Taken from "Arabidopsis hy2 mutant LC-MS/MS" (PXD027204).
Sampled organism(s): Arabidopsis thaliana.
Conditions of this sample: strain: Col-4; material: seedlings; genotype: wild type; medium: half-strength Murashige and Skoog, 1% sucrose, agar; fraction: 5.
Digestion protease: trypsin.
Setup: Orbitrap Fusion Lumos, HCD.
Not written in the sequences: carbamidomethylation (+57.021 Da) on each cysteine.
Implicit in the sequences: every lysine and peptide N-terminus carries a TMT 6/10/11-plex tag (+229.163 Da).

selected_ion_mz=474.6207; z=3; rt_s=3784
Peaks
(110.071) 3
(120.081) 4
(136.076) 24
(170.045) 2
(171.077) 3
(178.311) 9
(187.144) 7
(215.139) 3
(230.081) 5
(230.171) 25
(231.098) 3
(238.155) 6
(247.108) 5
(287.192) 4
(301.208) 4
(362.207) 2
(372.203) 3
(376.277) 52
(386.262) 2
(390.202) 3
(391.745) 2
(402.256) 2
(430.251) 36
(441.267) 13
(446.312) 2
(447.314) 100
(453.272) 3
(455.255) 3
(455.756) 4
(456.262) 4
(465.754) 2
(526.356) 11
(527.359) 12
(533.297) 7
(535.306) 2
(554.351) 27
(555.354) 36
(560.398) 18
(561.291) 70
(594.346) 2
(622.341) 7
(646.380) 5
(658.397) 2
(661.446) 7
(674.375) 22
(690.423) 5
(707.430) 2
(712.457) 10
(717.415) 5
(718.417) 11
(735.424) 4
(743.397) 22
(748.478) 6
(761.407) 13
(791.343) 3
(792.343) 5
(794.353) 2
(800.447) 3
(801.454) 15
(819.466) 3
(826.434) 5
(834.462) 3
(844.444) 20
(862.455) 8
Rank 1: AEMISTIAK
Match probability: 0.99
Competing matches: nothing close
Modifications: only the fixed ones
Chemical formula: C57[13C]8H114N12[15N]2O18S
Share of listed intensity explained: 60%
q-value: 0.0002
Observed mass: 1420.840 Da
Residues the ladder does not order: none
Peak annotations:
187.14	int TI-CO
215.14	int TI
230.17	tag ion
301.21	b1+
376.28	y1+
402.26	a2+
430.25	b2+
447.31	y2+
533.30	a3+
560.40	y3+
561.29	b3+
646.38	a4+
661.45	y4+
674.38	b4+
743.40	b5-H2O+
748.48	y5+
761.41	b5+
834.46	a6+
844.44	b6-H2O+
862.46	b6+